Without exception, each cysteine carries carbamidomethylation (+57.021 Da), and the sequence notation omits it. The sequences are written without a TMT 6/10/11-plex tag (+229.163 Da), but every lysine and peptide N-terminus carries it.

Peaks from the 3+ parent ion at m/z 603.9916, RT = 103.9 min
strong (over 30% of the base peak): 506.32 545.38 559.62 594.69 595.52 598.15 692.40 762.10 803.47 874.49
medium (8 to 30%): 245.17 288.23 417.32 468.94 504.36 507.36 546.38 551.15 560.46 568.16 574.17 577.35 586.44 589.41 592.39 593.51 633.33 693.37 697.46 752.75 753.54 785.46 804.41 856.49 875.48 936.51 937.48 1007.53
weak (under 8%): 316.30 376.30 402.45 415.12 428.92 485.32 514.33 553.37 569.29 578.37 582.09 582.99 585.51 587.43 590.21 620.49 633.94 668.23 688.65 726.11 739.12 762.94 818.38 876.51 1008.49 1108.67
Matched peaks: y2 288.23; y3 417.32; y4 545.38; y9^2 568.16; b9^2 633.33; b10^2 697.46; b11^2 762.10; b12^2 818.38; parent-H2O^3 598.15; y4 13C 546.38
Match: M[+15.9949]TPTVLYDVQELR (confidence 90%)
Modified residues: oxidation on M1 | Molecular formula: C77[13C]4H133N18[15N]O25S | Intensity explained: 26% | Bonds covered: 5 of 12 | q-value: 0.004 | Protein match: Annexin A4 (ANXA4, P09525) | Residues: 84-96 | Precursor neutral mass: 1808.953 Da | Order not fixed by the main ion series: M1-T4, V5-V9

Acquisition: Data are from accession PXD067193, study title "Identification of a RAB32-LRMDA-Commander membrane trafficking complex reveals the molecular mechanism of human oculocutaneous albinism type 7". Species of origin: Homo sapiens. The sample: material: GFP-trap pulldown from cultured cells; treatment: GFP-trap pull-down; method: TMT 10plex, high-pH fractionated, SPS-MS3, Proteome Discoverer result file. Proteolytic enzyme: trypsin. Fragmentation type: CID. Fragment tolerance: 0.5 m/z.